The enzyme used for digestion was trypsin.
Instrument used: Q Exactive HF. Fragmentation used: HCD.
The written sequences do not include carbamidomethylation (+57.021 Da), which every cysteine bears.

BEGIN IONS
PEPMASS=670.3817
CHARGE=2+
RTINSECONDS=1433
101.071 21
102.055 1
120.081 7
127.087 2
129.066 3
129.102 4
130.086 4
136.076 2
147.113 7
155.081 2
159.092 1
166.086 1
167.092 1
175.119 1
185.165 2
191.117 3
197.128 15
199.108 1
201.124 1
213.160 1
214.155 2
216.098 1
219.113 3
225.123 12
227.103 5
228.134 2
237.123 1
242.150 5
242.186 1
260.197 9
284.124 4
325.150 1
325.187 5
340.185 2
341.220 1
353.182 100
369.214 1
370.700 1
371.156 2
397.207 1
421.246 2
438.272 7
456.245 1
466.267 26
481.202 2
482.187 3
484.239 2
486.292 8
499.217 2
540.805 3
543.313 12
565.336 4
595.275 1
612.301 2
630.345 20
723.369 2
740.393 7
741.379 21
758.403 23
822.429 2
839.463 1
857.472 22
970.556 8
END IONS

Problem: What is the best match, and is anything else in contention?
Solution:
1) QIQLVQSGPELK | 0.99

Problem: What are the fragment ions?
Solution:
  101.071 a1
  102.055 immonium E
  127.087 int(GP-CO)
  129.102 y1-H2O
  130.086 y1-NH3
  147.113 y1
  155.081 int(GP)
  185.165 int(LV-CO)
  199.108 int(PE-CO)
  213.160 int(LV)
  214.155 a2
  216.098 int(QS)
  225.123 b2-NH3
  227.103 int(PE)
  228.134 int(VQ)
  242.150 b2
  242.186 y2-H2O
  260.197 y2
  284.124 int(GPE)
  340.185 int(PEL)
  341.220 int(QLV)
  353.182 b3-NH3
  370.700 y7-H2O++
  371.156 int(SGPE)
  397.207 int(GPEL)
  466.267 b4-NH3
  486.292 y4
  540.805 y10-H2O++
  543.313 y5
  565.336 b5-NH3
  630.345 y6
  740.393 y7-H2O
  741.379 y7-NH3
  758.403 y7
  839.463 y8-H2O
  857.472 y8
  970.556 y9

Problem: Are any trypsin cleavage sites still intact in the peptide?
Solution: No site was missed.

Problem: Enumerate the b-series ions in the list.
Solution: b2.

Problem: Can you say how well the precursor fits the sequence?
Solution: We calculate m/z 670.3826, so the error is -1.4 ppm.

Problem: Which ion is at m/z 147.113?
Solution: The m/z 147.113 peak is y1, meaning the last residue (K), charge 1+.